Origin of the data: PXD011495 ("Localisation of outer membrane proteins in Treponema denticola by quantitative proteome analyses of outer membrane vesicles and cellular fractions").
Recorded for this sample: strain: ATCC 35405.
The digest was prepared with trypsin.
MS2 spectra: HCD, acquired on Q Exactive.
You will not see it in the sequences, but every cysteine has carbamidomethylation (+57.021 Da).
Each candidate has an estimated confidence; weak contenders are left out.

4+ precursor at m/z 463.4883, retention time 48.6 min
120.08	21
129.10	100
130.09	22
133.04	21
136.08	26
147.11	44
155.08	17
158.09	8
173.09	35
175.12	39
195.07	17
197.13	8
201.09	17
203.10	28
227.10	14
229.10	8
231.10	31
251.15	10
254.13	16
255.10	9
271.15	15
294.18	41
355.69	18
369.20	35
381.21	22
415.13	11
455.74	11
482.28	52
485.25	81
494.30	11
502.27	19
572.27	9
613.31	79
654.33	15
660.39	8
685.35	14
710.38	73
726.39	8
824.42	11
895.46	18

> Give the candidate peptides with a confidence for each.
NRVDQLTEANPMLGHR - very high

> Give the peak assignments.
158.09 y1-NH3, 173.09 internal EA-CO, 175.12 y1, 201.09 internal EA, 203.10 internal TE-CO, 229.10 internal PM, 231.10 internal TE, 254.13 b2-NH3, 271.15 b2, 355.69 y6++, 369.20 y3, 482.28 y4, 485.25 b4, 613.31 b5, 710.38 y6, 726.39 b6, 824.42 y7, 895.46 y8

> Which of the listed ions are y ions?
y1, y3, y4, y6, y7 and y8.

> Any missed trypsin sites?
After R2; 1 in total.

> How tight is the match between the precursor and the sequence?
The error is +1.3 ppm, given a calculated m/z of 463.4877.